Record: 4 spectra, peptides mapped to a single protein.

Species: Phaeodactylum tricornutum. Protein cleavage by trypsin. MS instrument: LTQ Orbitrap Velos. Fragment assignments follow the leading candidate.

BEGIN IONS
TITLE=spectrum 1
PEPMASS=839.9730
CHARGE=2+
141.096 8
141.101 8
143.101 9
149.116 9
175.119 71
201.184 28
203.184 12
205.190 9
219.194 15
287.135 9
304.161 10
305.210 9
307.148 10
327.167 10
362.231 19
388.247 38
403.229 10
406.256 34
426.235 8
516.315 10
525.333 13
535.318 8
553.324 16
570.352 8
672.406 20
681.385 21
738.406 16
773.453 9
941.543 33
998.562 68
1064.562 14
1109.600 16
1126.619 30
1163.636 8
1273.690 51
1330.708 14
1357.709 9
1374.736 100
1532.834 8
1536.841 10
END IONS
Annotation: 175.119 [y1]; 287.135 [y2-NH3]; 304.161 [y2]; 305.210 [cleaved tag]; 327.167 [internal GPAT]; 403.229 [y3]; 406.256 [b1]; 426.235 [internal PATGV]; 516.315 [y4]; 525.333 [a2]; 535.318 [b2-H2O]; 553.324 [b2]; 672.406 [y6]; 681.385 [b3]; 738.406 [b4]; 773.453 [y7]; 941.543 [y9]; 998.562 [y10]; 1064.562 [b8]; 1109.600 [y11-NH3]; 1126.619 [y11]; 1163.636 [b9]; 1273.690 [y12]
Call: [iTRAQ8plex]-TFQGPATGVIVER
Match confidence: very high

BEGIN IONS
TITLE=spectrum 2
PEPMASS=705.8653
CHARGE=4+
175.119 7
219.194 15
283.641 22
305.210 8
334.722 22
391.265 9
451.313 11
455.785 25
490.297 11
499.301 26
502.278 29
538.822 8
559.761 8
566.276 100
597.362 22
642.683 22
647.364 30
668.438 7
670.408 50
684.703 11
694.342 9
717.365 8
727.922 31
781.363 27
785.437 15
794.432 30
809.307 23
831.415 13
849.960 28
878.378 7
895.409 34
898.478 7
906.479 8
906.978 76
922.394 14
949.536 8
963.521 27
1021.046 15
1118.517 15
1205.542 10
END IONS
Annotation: 175.119 [y1]; 283.641 [y4++]; 305.210 [cleaved tag]; 391.265 [a2]; 502.278 [y4-CH4SO]; 566.276 [y4]; 647.364 [b4]; 670.408 [b7++]; 694.342 [y5]; 717.365 [y6-CH4SO]; 727.922 [b8++]; 781.363 [y6]; 785.437 [b9++]; 794.432 [b5]; 849.960 [b10++]; 878.378 [y7-NH3]; 895.409 [y7]; 898.478 [b11-NH3++]; 906.978 [b11++]; 963.521 [b12++]
Call: [iTRAQ8plex]-GGLDFLK[iTRAQ8plex]DDENINSQPFM[Oxidation]R
Match confidence: very high

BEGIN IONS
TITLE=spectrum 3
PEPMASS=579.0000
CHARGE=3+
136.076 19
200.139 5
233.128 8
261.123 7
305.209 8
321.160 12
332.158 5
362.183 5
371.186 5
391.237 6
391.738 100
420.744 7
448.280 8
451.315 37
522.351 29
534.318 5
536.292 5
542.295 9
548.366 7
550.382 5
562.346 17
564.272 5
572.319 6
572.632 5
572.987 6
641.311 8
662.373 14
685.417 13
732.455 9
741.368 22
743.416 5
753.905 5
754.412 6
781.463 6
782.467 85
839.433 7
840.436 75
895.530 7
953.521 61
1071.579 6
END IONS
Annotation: 136.076 [Y immonium]; 233.128 [internal PY-CO]; 261.123 [internal PY]; 305.209 [cleaved tag]; 332.158 [internal PYA]; 391.738 [y4++]; 448.280 [y5++]; 451.315 [y1]; 522.351 [y2]; 685.417 [y3]; 741.368 [b4]; 782.467 [y4]; 840.436 [b5]; 953.521 [b6]
Call: [iTRAQ8plex]-YESGVIPYAK[iTRAQ8plex]
Match confidence: very high

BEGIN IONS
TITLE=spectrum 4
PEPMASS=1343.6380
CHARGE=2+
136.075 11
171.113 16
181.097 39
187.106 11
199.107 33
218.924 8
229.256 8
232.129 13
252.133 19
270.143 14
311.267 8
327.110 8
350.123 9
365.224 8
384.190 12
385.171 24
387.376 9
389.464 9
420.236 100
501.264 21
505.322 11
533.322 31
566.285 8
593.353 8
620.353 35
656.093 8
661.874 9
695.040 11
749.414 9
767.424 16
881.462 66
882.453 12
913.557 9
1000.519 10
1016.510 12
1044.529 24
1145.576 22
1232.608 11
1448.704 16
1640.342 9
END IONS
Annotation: 136.075 [Y immonium]; 171.113 [internal TP-CO]; 181.097 [internal TP-H2O]; 187.106 [internal SV]; 199.107 [internal TP]; 232.129 [y2]; 252.133 [internal PTA-H2O]; 270.143 [internal PTA]; 384.190 [internal PTAN]; 420.236 [b1]; 501.264 [y5]; 505.322 [a2]; 533.322 [b2]; 620.353 [b3]; 749.414 [b4-H2O]; 767.424 [b4]; 881.462 [b5]; 1044.529 [b6]; 1145.576 [b7]; 1232.608 [b8]
Call: [iTRAQ8plex]-DISFNYTSTDTSDFSVTPTANV
Match confidence: very high

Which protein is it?
Ribulose bisphosphate carboxylase large chain (rbcL, Q9TK52).

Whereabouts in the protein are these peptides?
YESGVIPYAK (16-25), TFQGPATGVIVER (151-163), GGLDFLKDDENINSQPFMR (199-217), DISFNYTSTDTSDFSVTPTANV (469-490).

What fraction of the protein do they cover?
Coverage by residue: 64 of 490 (13%).